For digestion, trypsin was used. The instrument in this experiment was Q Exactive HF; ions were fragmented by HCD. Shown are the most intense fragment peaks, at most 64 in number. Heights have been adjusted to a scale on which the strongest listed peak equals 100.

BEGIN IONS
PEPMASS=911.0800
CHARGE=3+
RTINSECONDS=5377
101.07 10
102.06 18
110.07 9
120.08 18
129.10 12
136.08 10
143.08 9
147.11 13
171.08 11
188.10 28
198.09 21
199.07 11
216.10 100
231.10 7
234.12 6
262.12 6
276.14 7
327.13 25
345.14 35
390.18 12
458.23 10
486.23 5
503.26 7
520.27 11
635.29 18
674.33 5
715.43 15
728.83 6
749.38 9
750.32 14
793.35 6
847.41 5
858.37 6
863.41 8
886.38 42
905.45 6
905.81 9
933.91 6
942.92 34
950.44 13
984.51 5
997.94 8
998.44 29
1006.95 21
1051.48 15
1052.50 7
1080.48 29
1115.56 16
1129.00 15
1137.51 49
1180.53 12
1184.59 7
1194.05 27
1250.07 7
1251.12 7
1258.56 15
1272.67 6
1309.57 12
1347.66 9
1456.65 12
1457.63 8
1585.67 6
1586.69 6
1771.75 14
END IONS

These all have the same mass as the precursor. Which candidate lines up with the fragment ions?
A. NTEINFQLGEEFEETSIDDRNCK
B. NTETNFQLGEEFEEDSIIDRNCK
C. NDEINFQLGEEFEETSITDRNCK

A (NTEINFQLGEEFEETSIDDRNCK).

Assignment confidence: 99%
Peak annotations: 216.10 b2, 1137.51 y19(2+), 886.38 y15(2+), 345.14 b3, 942.92 y16(2+), 998.44 y17-NH3(2+), 1080.48 y18(2+), 188.10 a2, 1194.05 y20(2+), 327.13 b3-H2O, 1006.95 y17(2+), 198.09 b2-H2O, 102.06 Imm-E, 120.08 Imm-F, 635.29 y5, 1129.00 y19-NH3(2+), 1051.48 y9, 1258.56 y21(2+), 750.32 y6, 1771.75 y15, 147.11 y1, 950.44 y8, 1180.53 y10, 1309.57 y11, 390.18 int. NFQ, 129.10 y1-H2O, 1456.65 y12, 199.07 b2-NH3, 520.27 y4, 101.07 Imm-Q, 458.23 b4, 997.94 y17-H2O(2+), 863.41 y7, 276.14 int. FQ, 1250.07 y21-NH3(2+), 503.26 int. INFQ, 231.10 int. TE, 793.35 y13(2+), 1585.67 y13, 262.12 int. NF, 933.91 y16-H2O(2+), 728.83 y12(2+), 234.12 int. NF-CO